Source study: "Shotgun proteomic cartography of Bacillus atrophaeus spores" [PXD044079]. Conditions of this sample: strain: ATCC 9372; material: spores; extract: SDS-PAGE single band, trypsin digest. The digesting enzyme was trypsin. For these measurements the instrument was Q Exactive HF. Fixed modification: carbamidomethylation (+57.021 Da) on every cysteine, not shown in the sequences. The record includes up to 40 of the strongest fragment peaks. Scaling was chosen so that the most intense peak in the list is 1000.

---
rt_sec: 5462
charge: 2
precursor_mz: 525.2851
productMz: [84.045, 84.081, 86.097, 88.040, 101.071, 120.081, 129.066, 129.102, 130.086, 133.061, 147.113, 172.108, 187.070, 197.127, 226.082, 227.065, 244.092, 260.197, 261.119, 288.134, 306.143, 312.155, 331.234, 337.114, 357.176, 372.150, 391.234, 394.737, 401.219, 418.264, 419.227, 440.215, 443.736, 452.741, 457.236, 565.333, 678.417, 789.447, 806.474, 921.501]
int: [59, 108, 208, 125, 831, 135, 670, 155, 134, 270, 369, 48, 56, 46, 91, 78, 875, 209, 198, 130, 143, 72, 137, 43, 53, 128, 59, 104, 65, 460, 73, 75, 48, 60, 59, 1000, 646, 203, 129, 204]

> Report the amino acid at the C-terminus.
Lysine (K)

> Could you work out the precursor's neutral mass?
1048.556 Da [(m/z − 1.00728) × 2].

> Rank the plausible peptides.
GADQIFSALK, probability 99%

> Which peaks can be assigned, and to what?
147.113: y1 | 260.197: y2 | 331.234: y3 | 418.264: y4 | 565.333: y5 | 678.417: y6 | 806.474: y7 | 921.501: y8 | 129.066: b2 | 244.092: b3 | 372.150: b4 | 129.102: y1-18 | 130.086: y1-17 | 789.447: y7-17 | 394.737: y7-18(2+) | 452.741: y8-17(2+) | 226.082: b3-18 | 101.071: a2 | 187.070: int. AD | 288.134: int. FSA-18 | 306.143: int. FSA | 357.176: int. DQI | 419.227: int. IFSA | 84.045: imm. Q-17 | 84.081: imm. K-17 | 86.097: imm. L/I | 88.040: imm. D | 120.081: imm. F

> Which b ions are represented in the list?
b2, b3 and b4.

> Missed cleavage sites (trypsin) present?
Zero missed sites.